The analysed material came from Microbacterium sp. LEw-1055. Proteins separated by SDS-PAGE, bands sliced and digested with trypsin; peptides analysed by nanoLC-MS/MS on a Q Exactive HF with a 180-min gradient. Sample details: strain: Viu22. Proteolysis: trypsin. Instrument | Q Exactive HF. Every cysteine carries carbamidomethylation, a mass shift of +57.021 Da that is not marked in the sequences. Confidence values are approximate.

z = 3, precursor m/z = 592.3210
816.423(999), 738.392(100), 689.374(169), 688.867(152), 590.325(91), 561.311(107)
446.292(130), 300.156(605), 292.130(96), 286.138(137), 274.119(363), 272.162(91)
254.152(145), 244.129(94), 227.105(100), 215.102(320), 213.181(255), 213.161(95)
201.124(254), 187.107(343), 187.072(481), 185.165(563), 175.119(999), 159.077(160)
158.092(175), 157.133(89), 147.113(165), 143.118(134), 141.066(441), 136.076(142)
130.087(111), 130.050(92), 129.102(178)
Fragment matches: 158.092 = y_1-NH3, 159.077 = a_2, 175.119 = y_1, 185.165 = internal-IV-CO, 187.072 = b_2, 187.107 = internal-VS, 213.161 = internal-IV, 227.105 = internal-PE, 244.129 = internal-VGS, 272.162 = a_3, 274.119 = internal-GSF-H2O, 292.130 = internal-GSF, 300.156 = b_3, 590.325 = y_6, 688.867 = y_13²⁺, 689.374 = y_13²⁺ isotope, 816.423 = y_8
Match: ADIVGSFLRPEAVSSAR - probable, 90%
Mods: none
Calculated monoisotopic mass: 1773.9373 Da
Error: +2.2 ppm
Matched intensity: 67%
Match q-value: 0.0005
Order not fixed by the main ion series: A1-D2, G5-R9, P10-E11, A12-A16